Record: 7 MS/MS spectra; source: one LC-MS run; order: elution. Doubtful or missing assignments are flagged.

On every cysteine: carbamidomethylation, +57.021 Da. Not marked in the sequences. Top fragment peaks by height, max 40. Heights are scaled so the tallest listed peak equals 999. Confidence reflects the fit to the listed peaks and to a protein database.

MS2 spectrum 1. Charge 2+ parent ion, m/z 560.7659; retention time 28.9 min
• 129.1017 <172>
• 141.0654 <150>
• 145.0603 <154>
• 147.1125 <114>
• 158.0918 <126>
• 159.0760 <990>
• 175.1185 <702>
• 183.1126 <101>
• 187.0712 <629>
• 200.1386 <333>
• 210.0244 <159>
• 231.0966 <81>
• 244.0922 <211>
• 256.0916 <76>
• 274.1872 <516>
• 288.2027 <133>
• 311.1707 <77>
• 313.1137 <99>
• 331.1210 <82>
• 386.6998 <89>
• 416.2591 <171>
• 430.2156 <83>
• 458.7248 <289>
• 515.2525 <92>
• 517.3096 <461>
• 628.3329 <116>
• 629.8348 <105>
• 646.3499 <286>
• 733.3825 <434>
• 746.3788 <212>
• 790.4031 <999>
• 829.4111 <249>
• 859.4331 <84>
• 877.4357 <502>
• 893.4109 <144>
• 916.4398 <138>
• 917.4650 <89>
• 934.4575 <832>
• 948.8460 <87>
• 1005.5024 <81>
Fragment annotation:
175.12  y1 +R
288.20  y2 +L
416.26  y3 +Q
517.31  y4 +T
646.35  y5 +E
733.38  y6 +S
790.40  y7 +G
877.44  y8 +S
934.46  y9 +G
1005.50  y10 +A
187.07  b2 +N[+0.9840]A
244.09  b3 +G
331.12  b4 +S
158.09  y1-NH3
386.70  y7-H2O^2+
859.43  y8-H2O
430.22  y8-H2O^2+
916.44  y9-H2O
458.72  y9-H2O^2+
313.11  b4-H2O
159.08  a2
145.06  internal GS
231.10  internal ET
Shortlist: {"N[+0.9840]AGSGSETQLR": "98%"}
Elemental formula: C43H73N15O20
Monoisotopic mass: 1119.5156 Da
Order not shown by the fragments: none

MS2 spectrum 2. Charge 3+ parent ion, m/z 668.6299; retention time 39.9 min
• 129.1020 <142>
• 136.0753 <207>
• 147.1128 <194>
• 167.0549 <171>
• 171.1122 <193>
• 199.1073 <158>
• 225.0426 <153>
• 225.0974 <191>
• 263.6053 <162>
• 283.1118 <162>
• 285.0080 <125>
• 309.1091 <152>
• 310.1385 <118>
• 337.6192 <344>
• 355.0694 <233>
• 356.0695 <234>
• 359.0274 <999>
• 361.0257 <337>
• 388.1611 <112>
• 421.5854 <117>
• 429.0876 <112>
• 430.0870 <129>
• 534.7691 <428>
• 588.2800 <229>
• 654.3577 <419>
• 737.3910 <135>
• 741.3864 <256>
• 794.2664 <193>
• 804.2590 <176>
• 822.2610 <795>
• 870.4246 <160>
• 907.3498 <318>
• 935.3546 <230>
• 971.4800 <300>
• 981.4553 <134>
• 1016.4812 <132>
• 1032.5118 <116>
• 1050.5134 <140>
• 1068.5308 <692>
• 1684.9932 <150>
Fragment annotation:
147.11  y1 +K
654.36  y6
741.39  y7 +S
870.42  y8 +E
971.48  y9 +T
1068.53  y10 +P
534.77  y10^2+
225.10  b2 +HS
388.16  b3 +Y
822.26  b7
935.35  b8 +L
129.10  y1-H2O
1050.51  y10-H2O
804.26  b7-H2O
794.27  a7
907.35  a8
171.11  internal GL
199.11  internal PT
136.08  Y immonium
Shortlist: {"HSYCCGGLPTESPHSSVK with an M+1 precursor": "99%"}
Elemental formula: C83H127N25O29S2
Monoisotopic mass: 2001.8673 Da
Order not shown by the fragments: H1-S2, C4-G7, P13-V17

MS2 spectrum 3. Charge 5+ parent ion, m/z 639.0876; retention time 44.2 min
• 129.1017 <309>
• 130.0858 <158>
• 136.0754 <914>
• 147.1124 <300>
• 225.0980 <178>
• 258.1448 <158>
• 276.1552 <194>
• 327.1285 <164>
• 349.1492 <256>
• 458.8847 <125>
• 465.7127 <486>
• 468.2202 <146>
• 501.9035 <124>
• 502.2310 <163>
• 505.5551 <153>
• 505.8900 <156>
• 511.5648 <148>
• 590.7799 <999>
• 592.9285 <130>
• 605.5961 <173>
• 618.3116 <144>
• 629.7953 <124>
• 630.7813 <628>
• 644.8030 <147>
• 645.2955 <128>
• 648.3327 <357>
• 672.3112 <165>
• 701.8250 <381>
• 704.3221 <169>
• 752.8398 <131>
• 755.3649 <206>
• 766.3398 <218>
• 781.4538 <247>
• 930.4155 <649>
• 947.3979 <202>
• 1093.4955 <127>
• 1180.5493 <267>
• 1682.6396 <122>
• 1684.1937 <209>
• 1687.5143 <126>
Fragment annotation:
147.11  y1 +K
276.16  y2 +E
618.31  y6
755.36  y7 +H
1180.55  y11
590.78  y11^2+
672.31  y12^2+ +Y
225.10  b2 +HS
644.80  b11^2+
701.83  b12^2+ +N
468.22  b12^3+
766.34  b13^2+ +E
129.10  y1-H2O
130.09  y1-NH3
258.14  y2-H2O
327.13  internal PDN
136.08  Y immonium
Shortlist: {"HSLEGHLRDENNEEDAYPDNVHAAAEEK with an M+2 precursor": "90%"}
Elemental formula: C132H197N41O52
Monoisotopic mass: 3188.4031 Da
Order not shown by the fragments: H1-S2, L3-N11, E14-A16, P18-V21, A23-E26

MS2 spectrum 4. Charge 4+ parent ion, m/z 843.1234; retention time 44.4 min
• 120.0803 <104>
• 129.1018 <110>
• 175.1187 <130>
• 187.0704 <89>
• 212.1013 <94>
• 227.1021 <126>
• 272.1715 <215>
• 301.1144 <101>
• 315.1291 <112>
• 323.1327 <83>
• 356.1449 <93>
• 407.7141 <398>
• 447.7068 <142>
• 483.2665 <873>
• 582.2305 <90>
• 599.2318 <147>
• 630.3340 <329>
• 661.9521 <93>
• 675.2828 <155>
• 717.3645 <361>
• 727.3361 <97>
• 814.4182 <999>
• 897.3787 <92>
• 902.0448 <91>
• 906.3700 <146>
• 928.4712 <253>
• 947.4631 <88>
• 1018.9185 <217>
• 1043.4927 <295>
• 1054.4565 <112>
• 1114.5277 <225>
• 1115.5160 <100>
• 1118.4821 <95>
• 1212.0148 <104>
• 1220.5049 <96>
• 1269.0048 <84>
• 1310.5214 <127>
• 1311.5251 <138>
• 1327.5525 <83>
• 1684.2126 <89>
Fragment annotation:
175.12  y1 +R
272.17  y2 +P
483.27  y4 +PN
630.33  y5 +F
717.36  y6 +S
814.42  y7 +P
407.71  y7^2+
928.47  y8 +N
1043.49  y9 +D
1114.53  y10 +A
227.10  b2 +EP
1220.50  b24^2+
323.13  b3-H2O
675.28  b7-H2O
1310.52  b14-H2O
897.38  b18-H2O^2+
1018.92  b20-H2O^2+
1118.48  b22-H2O^2+
1269.00  b25-NH3^2+
187.07  internal DA
212.10  internal PN
301.11  internal ADN
315.13  internal QDA
356.14  internal PEE
599.23  internal PEEQD
120.08  F immonium
1311.53  b14-H2O isotope
Shortlist: {"EPNGSAHSSGSTSEKPEEQDAQADNPSFPNPR with an M+2 precursor": "90%"}
Elemental formula: C137H207N43O57
Monoisotopic mass: 3366.4621 Da
Order not shown by the fragments: E1-P2, N3-Q22, P29-N30

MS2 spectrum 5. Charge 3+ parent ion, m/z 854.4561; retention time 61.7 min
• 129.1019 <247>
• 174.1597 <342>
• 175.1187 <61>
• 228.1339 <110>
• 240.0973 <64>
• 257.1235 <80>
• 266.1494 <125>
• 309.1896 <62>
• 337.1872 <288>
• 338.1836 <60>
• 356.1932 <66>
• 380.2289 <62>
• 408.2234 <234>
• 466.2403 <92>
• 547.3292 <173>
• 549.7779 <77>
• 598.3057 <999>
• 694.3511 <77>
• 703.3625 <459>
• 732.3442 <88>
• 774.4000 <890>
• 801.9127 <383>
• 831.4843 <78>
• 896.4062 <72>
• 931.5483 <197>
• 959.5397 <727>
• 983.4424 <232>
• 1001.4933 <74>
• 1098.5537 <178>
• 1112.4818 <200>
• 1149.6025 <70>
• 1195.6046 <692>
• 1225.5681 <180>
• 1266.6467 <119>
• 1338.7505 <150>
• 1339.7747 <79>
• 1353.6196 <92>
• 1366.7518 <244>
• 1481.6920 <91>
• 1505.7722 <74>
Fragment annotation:
175.12  y1 +R
408.22  y9^2+
1001.49  y11 +S[+27.9949]A
1098.55  y12 +P
549.78  y12^2+
1195.60  y13 +P
598.31  y13^2+
1266.65  y14 +A
1505.77  y17 +PAA
801.91  y18^2+ +P
831.48  b9
959.54  b10 +Q
1366.75  b15
931.55  a10
228.13  internal AVG
266.15  internal PAP
337.19  internal PPAA
Shortlist: {"AAPRPAPVAQPPAAAPPS[+27.9949]AVGSSAAAPR": "15%", "AAPRPAPVAQPPAAAPPSAVGS[+27.9949]SAAAPR": "10%", "AAPRPAPVAQPPAAAPPSAVGSS[+27.9949]AAAPR": "10%"}
The site of the modification is ambiguous.

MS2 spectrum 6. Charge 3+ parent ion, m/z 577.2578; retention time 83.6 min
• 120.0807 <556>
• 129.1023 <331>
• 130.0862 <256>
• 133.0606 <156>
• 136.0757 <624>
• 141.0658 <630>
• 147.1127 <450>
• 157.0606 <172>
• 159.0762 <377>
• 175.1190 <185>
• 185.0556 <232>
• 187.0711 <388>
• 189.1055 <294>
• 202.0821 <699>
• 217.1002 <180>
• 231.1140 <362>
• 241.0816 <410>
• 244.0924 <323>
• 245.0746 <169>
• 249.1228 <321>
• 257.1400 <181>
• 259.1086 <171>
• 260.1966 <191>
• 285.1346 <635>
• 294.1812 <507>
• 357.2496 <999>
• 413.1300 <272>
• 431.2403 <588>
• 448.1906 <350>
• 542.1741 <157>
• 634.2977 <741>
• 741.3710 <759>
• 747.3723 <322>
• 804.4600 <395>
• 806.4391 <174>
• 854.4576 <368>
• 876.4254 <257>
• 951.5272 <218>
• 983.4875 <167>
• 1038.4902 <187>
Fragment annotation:
147.11  y1 +K
294.18  y2 +F
431.24  y3 +H
741.37  y5 +YF
854.46  y6 +L
187.07  b2 +AD
129.10  y1-H2O
130.09  y1-NH3
159.08  a2
120.08  F immonium
136.08  Y immonium
Shortlist: {"ADQEGDEELYFHFK with an M+2 precursor": "99%"}
Elemental formula: C78H106N18O27
Monoisotopic mass: 1726.7475 Da
Order not shown by the fragments: A1-D2, Q3-E8, Y10-F11

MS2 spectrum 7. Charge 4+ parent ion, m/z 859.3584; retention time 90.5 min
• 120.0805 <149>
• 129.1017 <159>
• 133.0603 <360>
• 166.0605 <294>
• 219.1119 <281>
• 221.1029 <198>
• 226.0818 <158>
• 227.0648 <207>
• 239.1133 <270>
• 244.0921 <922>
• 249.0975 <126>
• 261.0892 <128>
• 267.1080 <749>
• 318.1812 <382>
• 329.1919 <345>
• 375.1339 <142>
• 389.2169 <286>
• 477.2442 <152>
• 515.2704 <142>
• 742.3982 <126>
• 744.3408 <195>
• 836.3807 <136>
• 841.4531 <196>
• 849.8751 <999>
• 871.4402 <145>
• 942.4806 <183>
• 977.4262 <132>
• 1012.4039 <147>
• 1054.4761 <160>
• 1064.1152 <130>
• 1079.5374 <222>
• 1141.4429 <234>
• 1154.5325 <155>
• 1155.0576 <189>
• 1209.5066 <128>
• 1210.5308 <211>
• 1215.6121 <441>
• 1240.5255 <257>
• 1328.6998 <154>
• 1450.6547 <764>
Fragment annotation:
329.19  y3 +PGR
515.27  y4 +W
742.40  y6 +NL
871.44  y7 +E
942.48  y8 +A
1079.54  y9 +H
1054.48  y18^2+
244.09  b2 +DQ
375.13  b3 +M
977.43  y17-NH3^2+
226.08  b2-H2O
227.06  b2-NH3
120.08  F immonium
Shortlist: {"DQMESTLN[+0.9840]YEDHCFSGHATMHAENLWPGR": "80%", "DQMESTLNYEDHCFSGHATMHAENLWPGR with an M+1 precursor": "10%"}
The 1 Da shift has two readings: isotope or deamidation.

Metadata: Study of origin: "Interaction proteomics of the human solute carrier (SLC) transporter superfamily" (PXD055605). Organism(s): Homo sapiens. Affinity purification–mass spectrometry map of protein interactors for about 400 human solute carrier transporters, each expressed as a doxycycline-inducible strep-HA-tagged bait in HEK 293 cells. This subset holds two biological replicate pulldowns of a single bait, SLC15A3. Sample conditions: strain: HEK 293 Jump In T-REx; material: cells; genotype: overexpression of strep-HA-tagged SLC15A3; treatment: doxycycline induction; dose: 1 µg/mL doxycycline; time: 24 h induction; medium: high-glucose DMEM with 10% FBS; extract: StrepTactin affinity purification. The peptides come from proteins digested with trypsin. Instrument: Q Exactive (fragmentation by HCD).